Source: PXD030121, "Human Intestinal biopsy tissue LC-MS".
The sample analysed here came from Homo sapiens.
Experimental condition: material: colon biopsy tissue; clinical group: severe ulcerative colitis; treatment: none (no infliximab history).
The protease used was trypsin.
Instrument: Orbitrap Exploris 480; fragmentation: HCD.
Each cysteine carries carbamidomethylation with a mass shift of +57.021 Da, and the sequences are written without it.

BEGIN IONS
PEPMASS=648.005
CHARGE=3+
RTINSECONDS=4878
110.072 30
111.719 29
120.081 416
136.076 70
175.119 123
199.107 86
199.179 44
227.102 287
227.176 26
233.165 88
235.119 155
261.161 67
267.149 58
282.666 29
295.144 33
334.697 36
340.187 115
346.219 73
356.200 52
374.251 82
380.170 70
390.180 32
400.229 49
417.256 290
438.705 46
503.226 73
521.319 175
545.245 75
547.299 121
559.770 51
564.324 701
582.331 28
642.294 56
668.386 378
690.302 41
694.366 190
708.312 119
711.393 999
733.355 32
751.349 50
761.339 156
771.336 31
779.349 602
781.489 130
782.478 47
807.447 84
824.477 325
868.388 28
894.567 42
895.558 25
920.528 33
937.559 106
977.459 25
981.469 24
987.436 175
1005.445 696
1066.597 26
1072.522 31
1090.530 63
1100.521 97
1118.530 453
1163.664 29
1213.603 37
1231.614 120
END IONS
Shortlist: {"HPYFYAPELLFFAK[+43.0058]R": 0.90}
PTMs: carbamylation on K14
Formula: C97H132N22O21
Theoretical neutral mass: 1940.9937 Da
Share of listed intensity explained: 87%
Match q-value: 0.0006
From protein: Albumin (ALB, P02768)
Protein's organism: Homo sapiens
Stretches of unproven order: H1-P2, Y3-F4
Fragment assignments:
y5+	711.393
y4+	564.324
b8+	1005.445
b6+	779.349
b9+	1118.530
imm F	120.081
y6+	824.477
y3+	417.256
PE internal	227.102
y5-NH3+	694.366
b8-H2O+	987.436
b6-H2O+	761.339
b2+	235.119
y1+	175.119
y4-NH3+	547.299
b10+	1231.614
b5+	708.312
PEL internal	340.187
y7+	937.559
b9-H2O+	1100.521
LF-CO internal	233.165
PE-CO internal	199.107
y6-NH3+	807.447
b4+	545.245
b8++	503.226
y2+	346.219
imm Y	136.076
b3-H2O+	380.170
LF internal	261.161
a9+	1090.530
FF-CO internal	267.149
PYFYA internal	642.294
y5++	356.200
b9++	559.770
y3-NH3+	400.229
b7++	438.705
LL-CO internal	199.179
b5-H2O+	690.302
b10-H2O+	1213.603
FF internal	295.144
y7-NH3+	920.528
b6++	390.180
imm H	110.072
y9+	1163.664
y4++	282.666
y9++	582.331
y8+	1066.597
LL internal	227.176